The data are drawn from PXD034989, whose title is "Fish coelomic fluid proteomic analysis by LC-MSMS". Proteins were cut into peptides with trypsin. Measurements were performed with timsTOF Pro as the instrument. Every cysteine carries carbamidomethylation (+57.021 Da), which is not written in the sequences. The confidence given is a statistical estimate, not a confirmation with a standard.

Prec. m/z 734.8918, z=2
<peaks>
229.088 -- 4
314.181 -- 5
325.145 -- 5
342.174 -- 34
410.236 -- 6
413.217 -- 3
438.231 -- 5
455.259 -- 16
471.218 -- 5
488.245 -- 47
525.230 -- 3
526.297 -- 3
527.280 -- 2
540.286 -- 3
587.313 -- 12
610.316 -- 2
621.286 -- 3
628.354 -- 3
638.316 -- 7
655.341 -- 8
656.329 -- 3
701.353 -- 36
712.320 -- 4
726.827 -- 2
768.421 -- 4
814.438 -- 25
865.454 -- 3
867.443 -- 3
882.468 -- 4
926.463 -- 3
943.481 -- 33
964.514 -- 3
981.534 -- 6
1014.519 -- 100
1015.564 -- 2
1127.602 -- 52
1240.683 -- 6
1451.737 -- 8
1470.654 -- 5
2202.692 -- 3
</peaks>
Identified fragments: 488.25 [y4+], 587.31 [y5+], 701.35 [y6+], 814.44 [y7+], 943.48 [y8+], 1014.52 [y9+], 1127.60 [y10+], 1240.68 [y11+], 342.17 [b3+], 455.26 [b4+], 526.30 [b5+], 655.34 [b6+], 768.42 [b7+], 882.47 [b8+], 981.53 [b9+], 471.22 [y4-NH3+], 926.46 [y8-NH3+], 438.23 [b4-NH3+], 638.32 [b6-NH3+], 964.51 [b9-NH3+], 314.18 [a3+]
Sequence: NNLLAEINVPESR
Match confidence: 0.50
Other candidates: NNLIAEINVPESR 0.50
The I/L forms fit the peaks equally well.
Neutral mass: 1467.769 Da